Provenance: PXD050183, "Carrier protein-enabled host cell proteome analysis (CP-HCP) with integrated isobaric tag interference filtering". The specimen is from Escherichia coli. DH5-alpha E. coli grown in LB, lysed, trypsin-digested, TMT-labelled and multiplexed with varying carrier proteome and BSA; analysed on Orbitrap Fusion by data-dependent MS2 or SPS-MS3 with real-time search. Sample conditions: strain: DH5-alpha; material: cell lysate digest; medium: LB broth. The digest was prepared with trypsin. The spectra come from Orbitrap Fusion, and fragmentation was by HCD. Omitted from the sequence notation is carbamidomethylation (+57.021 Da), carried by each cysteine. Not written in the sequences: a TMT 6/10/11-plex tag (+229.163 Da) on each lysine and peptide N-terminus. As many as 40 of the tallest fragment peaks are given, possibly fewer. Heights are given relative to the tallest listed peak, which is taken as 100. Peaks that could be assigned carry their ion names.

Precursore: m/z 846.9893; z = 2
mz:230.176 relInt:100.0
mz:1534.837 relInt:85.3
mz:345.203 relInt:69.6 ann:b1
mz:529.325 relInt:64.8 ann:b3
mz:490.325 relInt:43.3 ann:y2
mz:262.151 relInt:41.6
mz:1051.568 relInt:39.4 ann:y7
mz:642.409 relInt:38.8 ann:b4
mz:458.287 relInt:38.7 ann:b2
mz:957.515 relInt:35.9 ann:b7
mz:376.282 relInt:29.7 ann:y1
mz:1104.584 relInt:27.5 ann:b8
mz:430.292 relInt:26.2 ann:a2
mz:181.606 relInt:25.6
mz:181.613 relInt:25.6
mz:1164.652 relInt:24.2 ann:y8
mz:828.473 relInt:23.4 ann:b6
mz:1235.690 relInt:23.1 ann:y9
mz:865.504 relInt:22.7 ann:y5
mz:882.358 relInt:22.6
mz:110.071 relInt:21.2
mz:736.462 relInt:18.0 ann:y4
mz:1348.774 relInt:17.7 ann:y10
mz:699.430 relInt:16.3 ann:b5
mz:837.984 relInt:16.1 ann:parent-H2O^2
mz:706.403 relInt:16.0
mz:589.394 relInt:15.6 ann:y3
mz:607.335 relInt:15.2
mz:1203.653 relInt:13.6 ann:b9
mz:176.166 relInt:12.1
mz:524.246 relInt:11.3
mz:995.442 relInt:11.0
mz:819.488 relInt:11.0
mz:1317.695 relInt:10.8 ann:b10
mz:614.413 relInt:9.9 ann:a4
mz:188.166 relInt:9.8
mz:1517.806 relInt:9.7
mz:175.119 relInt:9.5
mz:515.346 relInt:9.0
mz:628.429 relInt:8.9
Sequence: DIALGEEFVNK (very strong, 99%)
Formula: C71[13C]8H127N15[15N]2O23 | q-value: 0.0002 | Taxon: Escherichia coli | Order taken from the database: none